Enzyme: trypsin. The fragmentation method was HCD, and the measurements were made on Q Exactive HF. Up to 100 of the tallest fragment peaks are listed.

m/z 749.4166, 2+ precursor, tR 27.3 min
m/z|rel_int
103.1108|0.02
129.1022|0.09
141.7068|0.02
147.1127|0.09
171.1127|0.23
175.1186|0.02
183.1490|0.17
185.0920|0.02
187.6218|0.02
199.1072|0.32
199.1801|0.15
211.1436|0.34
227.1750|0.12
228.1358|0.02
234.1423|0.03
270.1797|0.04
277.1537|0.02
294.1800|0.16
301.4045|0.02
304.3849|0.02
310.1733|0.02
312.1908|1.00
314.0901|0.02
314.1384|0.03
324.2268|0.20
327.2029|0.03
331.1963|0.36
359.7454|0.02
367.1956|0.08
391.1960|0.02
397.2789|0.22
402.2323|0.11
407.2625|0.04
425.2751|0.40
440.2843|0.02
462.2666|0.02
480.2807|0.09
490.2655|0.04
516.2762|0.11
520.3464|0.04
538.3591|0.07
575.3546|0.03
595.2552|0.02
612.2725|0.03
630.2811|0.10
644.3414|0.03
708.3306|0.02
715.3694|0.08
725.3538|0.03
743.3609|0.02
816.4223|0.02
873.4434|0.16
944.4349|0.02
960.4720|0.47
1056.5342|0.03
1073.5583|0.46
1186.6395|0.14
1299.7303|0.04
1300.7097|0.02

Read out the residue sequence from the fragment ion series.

Taking the precursor at m/z 749.4166 with its charge of 2+, we get a neutral mass of 1496.819 Da.

Series: y; read from: C-terminus; start: water plus a proton (19.018):
y1 147.1127: +128.0949 = K
y2 234.1423: +87.0296 = S
y3 331.1963: +97.0540 = P
y4 402.2323: +71.0360 = A
y5 516.2762: +114.0439 = N
y6 644.3414: +128.0652 = Q
y7 715.3694: +71.0280 = A
y8 816.4223: +101.0529 = T
y9 873.4434: +57.0211 = G
y10 960.4720: +87.0286 = S
y11 1073.5583: +113.0863 = L/I
y12 1186.6395: +113.0812 = L/I
y13 1299.7303: +113.0908 = L/I
End of the y ladder to MH+: 198.10 = a gap (could be P + T, in either order)

Reading from the N-terminal end, the b series starts at a proton (1.007):
b2 199.1072: +198.0999 = a gap (could be P + T, in either order)
b3 312.1908: +113.0836 = L/I
b4 425.2751: +113.0843 = L/I
b5 538.3591: +113.0840 = L/I

These singly charged ions give only part of the sequence: [198.0999]LLLSGTAQNAPSK. L = Leu or Ile.

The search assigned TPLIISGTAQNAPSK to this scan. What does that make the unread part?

198.0999 Da is TP, whose residues add up to 198.100.
Total: 1496.820 Da calculated, 1496.819 Da from the precursor.

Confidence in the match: 0.99
Labelled peaks:
* 147.1127 = y1
* 234.1423 = y2
* 331.1963 = y3
* 402.2323 = y4
* 516.2762 = y5
* 644.3414 = y6
* 715.3694 = y7
* 816.4223 = y8
* 873.4434 = y9
* 960.4720 = y10
* 1073.5583 = y11
* 1186.6395 = y12
* 1299.7303 = y13
* 199.1072 = b2
* 312.1908 = b3
* 425.2751 = b4
* 538.3591 = b5
* 129.1022 = y1-H2O
* 1056.5342 = y11-NH3
* 294.1800 = b3-H2O
* 407.2625 = b4-H2O
* 520.3464 = b5-H2O
* 171.1127 = a2
* 397.2789 = a4
* 183.1490 = internal-PL-CO
* 185.0920 = internal-PS
* 199.1801 = internal-LI-CO
* 211.1436 = internal-PL
* 227.1750 = internal-LI
* 324.2268 = internal-PLI